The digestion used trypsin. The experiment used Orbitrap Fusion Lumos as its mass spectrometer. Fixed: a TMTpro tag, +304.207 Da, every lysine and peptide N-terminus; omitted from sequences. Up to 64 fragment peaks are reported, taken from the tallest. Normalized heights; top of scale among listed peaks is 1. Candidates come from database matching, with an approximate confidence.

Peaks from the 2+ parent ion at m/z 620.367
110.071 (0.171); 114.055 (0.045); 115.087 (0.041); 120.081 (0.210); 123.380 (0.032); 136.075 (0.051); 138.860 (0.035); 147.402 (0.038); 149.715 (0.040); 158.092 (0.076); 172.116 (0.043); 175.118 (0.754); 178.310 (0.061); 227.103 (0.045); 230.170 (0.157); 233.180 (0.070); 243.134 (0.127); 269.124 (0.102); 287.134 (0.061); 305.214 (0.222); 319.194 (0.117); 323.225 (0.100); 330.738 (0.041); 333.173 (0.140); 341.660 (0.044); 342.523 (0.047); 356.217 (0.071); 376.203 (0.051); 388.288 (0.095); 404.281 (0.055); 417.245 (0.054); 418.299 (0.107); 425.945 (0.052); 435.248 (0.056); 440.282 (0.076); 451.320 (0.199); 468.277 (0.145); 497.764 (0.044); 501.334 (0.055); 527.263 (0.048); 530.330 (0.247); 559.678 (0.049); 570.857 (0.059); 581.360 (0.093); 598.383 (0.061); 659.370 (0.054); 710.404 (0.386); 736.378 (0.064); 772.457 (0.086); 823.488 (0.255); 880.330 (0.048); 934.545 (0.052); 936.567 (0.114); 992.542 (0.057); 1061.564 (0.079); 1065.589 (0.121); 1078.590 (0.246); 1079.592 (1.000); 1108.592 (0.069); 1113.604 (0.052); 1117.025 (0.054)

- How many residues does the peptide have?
  Length: 7 residues.

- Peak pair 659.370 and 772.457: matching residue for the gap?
  Gap 113.087: leucine or isoleucine (L/I), residue mass 113.084.

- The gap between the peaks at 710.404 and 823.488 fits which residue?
  Here the gap is 113.084, a match for leucine or isoleucine (L/I) with its residue mass of 113.084.

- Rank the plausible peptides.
  YLELLER (prob. 0.99)

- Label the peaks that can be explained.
  136.075,Y immonium
158.092,y1-NH3
175.118,y1
287.134,y2-NH3
305.214,whole tag
356.217,int(LEL)
417.245,y3
440.282,a1
468.277,b1
530.330,y4
581.360,b2
659.370,y5
710.404,b3
772.457,y6
823.488,b4
936.567,b5

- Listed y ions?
  y1, y3, y4, y5 and y6.